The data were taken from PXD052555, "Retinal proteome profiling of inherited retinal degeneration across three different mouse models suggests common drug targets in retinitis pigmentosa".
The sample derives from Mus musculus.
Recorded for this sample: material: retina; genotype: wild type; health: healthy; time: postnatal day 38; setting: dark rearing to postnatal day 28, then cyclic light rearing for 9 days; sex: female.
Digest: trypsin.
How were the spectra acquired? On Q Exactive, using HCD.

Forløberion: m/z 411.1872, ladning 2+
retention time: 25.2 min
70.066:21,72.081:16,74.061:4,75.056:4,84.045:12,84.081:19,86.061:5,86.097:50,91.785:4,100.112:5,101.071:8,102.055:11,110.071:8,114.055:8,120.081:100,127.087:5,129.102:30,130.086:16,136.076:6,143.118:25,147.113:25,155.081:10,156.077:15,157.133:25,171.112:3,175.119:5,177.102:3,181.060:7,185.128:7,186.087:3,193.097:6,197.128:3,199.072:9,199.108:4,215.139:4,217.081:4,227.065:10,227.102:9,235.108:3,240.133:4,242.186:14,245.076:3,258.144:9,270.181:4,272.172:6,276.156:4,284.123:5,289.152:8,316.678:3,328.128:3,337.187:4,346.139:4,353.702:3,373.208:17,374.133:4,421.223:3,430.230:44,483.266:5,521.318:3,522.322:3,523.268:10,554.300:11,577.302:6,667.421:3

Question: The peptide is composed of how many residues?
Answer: 7 residues long.

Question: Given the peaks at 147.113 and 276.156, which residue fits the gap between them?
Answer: The interval measures 129.043 and matches glutamate (E), residue mass 129.043.

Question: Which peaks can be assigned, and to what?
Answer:
mz,ion
147.113,y1
276.156,y2
373.208,y3
430.230,y4
577.302,y5
289.152,y5++
245.076,b2
129.102,y1-H2O
130.086,y1-NH3
258.144,y2-H2O
227.065,b2-H2O
374.133,b3-H2O
102.055,a1
217.081,a2
127.087,internal GP-CO
155.081,internal GP
199.108,internal PE-CO
227.102,internal PE
284.123,internal GPE
70.066,immonium P
84.045,immonium E-H2O
84.081,immonium K-NH3
120.081,immonium F

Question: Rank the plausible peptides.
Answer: EDFGPEK (prob. 99%)

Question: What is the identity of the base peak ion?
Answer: The signal at m/z 120.081 is annotated immonium F: the immonium ion of phenylalanine.

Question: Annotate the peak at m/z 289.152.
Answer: Peak at m/z 289.152, assigned y5++: the last 5 residues (FGPEK), charge 2+.

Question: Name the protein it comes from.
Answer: Microtubule-associated protein 1B (Map1b, P14873), residues 1465 to 1471.

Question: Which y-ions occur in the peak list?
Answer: y1, y2, y3, y4 and y5.